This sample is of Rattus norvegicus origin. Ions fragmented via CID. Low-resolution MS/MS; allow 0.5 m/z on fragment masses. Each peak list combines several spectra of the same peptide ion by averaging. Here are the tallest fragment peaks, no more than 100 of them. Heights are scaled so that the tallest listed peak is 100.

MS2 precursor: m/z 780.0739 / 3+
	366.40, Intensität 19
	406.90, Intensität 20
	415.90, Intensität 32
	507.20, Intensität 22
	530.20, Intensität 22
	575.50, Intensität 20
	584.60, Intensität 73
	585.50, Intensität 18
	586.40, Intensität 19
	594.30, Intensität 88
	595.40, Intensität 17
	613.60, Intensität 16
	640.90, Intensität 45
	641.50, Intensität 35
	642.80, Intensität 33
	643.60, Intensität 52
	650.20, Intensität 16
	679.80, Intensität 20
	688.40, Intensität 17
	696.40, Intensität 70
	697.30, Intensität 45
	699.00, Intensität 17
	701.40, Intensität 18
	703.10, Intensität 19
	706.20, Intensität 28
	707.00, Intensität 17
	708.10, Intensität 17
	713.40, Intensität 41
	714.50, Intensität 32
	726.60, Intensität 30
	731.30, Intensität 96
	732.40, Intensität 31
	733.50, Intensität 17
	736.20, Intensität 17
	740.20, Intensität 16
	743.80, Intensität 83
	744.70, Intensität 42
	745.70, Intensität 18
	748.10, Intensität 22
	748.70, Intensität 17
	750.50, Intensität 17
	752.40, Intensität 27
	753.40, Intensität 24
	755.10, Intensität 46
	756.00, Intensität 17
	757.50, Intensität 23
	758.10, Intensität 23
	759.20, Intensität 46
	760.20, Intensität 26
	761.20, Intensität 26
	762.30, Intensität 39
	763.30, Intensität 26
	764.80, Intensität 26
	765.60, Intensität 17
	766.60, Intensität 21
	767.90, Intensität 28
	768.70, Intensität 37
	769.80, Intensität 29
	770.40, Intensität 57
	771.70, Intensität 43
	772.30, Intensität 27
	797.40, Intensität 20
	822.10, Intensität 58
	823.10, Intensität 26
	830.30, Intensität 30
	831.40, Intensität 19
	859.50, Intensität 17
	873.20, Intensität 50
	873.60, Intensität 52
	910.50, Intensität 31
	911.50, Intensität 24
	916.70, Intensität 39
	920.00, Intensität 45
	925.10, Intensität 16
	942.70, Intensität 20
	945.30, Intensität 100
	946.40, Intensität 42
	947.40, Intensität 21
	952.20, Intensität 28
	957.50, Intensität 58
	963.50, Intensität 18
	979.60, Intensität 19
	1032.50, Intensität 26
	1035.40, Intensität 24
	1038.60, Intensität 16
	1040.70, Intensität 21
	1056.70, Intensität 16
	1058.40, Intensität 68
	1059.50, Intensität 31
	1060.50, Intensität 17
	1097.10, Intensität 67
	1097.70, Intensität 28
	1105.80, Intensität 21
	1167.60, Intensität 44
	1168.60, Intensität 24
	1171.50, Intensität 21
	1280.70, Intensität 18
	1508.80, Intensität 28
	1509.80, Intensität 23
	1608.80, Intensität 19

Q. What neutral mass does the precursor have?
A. 2337.200 Da, calculated as (m/z − 1.00728) × 3.

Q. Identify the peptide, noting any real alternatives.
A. LRLPTDTLQELLDVHSAC[Carbamidomethyl]EK
Confidence in the match: near certain

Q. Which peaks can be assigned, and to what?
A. y(7)^2 415.90 | y(4) 507.20 | b(10)-18^2 575.50 | b(10)^2 584.60 | y(10)^2 586.40 | y(5) 594.30 | y(5) isotope 595.40 | b(11)^2 640.90 | b(12)-18^2 or b(18)^3 688.40 | b(6) 696.40 | y(6) 731.30 | y(6) isotope 732.40 | b(13)^2 755.10 | y(13)^2 771.70 | b(7) 797.40 | y(14)^2 822.10 | y(7) 830.30 | y(7) isotope 831.40 | b(15)^2 873.20 | b(8) 910.50 | b(16)^2 916.70 | y(8) 945.30 | y(8) isotope 946.40 | b(17)^2 952.20 | b(18)^2 1032.50 | b(9) 1038.60 | y(9) 1058.40 | y(9) isotope 1059.50 | b(10) 1167.60 | b(10) isotope 1168.60 | y(10) 1171.50 | b(11) 1280.70 | b(13) 1508.80 | b(13) isotope 1509.80

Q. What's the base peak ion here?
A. The ion observed at m/z 945.30 is y(8). It represents the last 8 residues (DVHSACEK), charge 1+.

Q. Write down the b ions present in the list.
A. b6, b7, b8, b9, b10, b11, b13, b15, b16, b17 and b18.

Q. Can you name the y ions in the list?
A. y4, y5, y6, y7, y8, y9, y10, y13 and y14.

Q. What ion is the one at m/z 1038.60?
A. m/z 1038.60 is identified as b(9), representing the first 9 residues (LRLPTDTLQ), charge 1+.